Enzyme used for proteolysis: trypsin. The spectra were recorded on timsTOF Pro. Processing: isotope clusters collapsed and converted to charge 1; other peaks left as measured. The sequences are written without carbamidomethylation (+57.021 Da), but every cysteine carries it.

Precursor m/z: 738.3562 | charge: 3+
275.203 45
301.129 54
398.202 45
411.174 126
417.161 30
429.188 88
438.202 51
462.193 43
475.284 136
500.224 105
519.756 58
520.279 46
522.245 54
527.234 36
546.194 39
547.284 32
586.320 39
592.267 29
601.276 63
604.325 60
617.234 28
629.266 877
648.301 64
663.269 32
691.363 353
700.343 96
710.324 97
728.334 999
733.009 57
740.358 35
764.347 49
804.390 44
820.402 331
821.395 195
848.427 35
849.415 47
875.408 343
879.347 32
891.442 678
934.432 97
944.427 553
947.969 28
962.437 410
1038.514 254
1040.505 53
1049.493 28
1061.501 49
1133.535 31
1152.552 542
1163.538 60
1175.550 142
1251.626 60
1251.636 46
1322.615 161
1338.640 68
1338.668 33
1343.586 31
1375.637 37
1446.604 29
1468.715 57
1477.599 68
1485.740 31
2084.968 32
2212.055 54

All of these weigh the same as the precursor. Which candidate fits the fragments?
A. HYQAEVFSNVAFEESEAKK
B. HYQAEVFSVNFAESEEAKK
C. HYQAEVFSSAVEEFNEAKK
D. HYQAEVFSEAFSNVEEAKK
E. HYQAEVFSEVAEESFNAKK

Option B, HYQAEVFSVNFAESEEAKK.

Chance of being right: 99%
Assigned peaks:
275.203,y2
301.129,b2
411.174,b3-H2O
417.161,int AESE
429.188,b3
438.202,b7++
475.284,y4
500.224,b4
519.756,y9++
522.245,b9-H2O++
586.320,y5-H2O
601.276,a5
604.325,y5
629.266,b5
691.363,y6
700.343,a6
710.324,b6-H2O
728.334,b6
820.402,y7
848.427,y15-H2O++
875.408,b7
891.442,y8
944.427,b8-H2O
947.969,y17-H2O++
962.437,b8
1038.514,y9
1061.501,b9
1152.552,y10
1175.550,b10
1251.626,y11
1322.615,b11
1338.640,y12
1375.637,b12-H2O
1468.715,y13-NH3
1485.740,y13